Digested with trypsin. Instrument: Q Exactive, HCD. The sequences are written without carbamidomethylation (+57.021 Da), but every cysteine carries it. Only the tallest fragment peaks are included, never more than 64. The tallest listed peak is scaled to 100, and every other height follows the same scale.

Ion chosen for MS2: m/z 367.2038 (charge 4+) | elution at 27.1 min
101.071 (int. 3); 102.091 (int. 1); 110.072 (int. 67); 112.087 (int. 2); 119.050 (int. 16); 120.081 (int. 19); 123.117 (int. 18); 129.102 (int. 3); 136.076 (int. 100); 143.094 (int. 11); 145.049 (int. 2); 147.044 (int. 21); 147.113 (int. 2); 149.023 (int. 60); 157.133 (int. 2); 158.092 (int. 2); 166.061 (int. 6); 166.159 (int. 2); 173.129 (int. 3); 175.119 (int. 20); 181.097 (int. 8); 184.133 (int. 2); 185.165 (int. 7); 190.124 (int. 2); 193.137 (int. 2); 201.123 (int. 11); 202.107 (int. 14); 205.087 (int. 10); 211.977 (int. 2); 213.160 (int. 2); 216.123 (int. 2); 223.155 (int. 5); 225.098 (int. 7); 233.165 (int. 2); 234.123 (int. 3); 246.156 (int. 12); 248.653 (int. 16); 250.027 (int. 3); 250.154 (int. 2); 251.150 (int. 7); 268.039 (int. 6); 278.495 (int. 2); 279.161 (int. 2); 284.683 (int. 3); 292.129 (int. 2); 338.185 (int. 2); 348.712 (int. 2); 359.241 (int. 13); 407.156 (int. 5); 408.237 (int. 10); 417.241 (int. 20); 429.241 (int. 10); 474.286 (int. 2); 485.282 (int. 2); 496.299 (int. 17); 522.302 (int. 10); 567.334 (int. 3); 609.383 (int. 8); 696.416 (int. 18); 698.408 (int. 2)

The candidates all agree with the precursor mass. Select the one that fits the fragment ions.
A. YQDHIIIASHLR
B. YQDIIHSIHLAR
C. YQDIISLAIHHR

Result: B, YQDIIHSIHLAR.

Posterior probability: 99%
Peaks accounted for:
- 175.119: y1
- 246.156: y2
- 359.241: y3
- 496.299: y4
- 248.653: y4^2
- 609.383: y5
- 696.416: y6
- 348.712: y6^2
- 417.241: y7^2
- 278.495: y7^3
- 292.129: b2
- 407.156: b3
- 158.092: y1-NH3
- 408.237: y7-H2O^2
- 173.129: SI-CO internal
- 201.123: SI internal
- 223.155: IH-CO internal
- 225.098: HS internal
- 251.150: IH internal
- 338.185: IHS internal
- 101.071: Imm-Q
- 110.072: Imm-H
- 112.087: Imm-R-NH3
- 136.076: Imm-Y